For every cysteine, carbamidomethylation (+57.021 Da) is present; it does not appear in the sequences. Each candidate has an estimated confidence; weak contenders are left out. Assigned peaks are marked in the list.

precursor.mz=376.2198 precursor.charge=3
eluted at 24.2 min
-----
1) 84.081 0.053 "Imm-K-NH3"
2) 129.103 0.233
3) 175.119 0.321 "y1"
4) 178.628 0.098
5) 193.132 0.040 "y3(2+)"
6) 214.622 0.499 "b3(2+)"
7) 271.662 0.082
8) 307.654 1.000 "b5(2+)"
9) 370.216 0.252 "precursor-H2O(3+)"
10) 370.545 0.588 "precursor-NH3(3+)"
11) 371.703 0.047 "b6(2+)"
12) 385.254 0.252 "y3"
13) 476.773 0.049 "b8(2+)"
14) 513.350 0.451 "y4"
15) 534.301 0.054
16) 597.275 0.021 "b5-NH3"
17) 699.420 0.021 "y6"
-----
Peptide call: RRDADKPLR, probability 99%
Modified residues: none; Molecular formula: C46H83N19O14; Mass error: +0.8 ppm; Cleavages seen: 4 of 8; Protein: DNA-directed RNA polymerase subunit beta' (rpoC, Q88QP1); Species: Pseudomonas putida; Residues the ladder does not order: R1-D3, A4-D5, P7-L8

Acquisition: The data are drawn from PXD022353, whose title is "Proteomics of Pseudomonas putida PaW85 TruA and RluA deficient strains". Sampled organism(s): Pseudomonas putida KT2440. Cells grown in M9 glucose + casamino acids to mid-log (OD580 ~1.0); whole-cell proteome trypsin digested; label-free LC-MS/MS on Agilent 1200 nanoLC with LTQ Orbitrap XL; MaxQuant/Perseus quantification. The sample: strain: PaW85 (KT2440 isogenic); material: whole cells; genotype: rluA deletion; medium: M9 glucose + casamino acids; time: mid-log phase. Digestion was done with trypsin. Which instrument? LTQ Orbitrap XL.